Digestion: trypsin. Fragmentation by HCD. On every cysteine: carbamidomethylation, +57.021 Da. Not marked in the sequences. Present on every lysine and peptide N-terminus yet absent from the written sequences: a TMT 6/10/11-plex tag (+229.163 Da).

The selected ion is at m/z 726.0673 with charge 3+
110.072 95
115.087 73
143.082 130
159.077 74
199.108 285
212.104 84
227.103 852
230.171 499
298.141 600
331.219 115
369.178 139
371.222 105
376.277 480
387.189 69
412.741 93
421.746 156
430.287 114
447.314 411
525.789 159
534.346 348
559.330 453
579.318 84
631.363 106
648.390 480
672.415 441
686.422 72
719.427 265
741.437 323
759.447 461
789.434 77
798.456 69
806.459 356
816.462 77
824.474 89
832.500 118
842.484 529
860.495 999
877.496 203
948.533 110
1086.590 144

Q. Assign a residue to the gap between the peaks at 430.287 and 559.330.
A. The gap equals 129.043 and corresponds to glutamate (E), which has a residue mass of 129.043.

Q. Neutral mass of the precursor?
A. 2175.180 Da; that is (m/z − 1.00728) times 3.

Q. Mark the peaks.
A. 115.087 [internal AA-CO] | 143.082 [internal AA] | 159.077 [internal AS] | 199.108 [internal TP] | 227.103 [internal PE] | 230.171 [tag ion] | 298.141 [internal PEA] | 331.219 [b_1] | 369.178 [internal PEAA] | 376.277 [y_1] | 430.287 [b_2] | 447.314 [y_2] | 534.346 [y_3] | 559.330 [b_3] | 631.363 [y_4-NH3] | 648.390 [y_4] | 672.415 [b_4] | 719.427 [y_5] | 741.437 [b_5-H2O] | 759.447 [b_5] | 789.434 [y_6-NH3] | 806.459 [y_6] | 832.500 [a_6] | 842.484 [b_6-H2O] | 860.495 [b_6] | 877.496 [y_7] | 948.533 [y_8] | 1086.590 [b_8]

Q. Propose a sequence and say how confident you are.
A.
1) TVELSTPEAAAASANSAK - almost certain

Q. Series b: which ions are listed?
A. b1, b2, b3, b4, b5, b6 and b8.

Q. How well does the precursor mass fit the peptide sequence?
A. The error is +0.6 ppm relative to the theoretical m/z of 726.0669.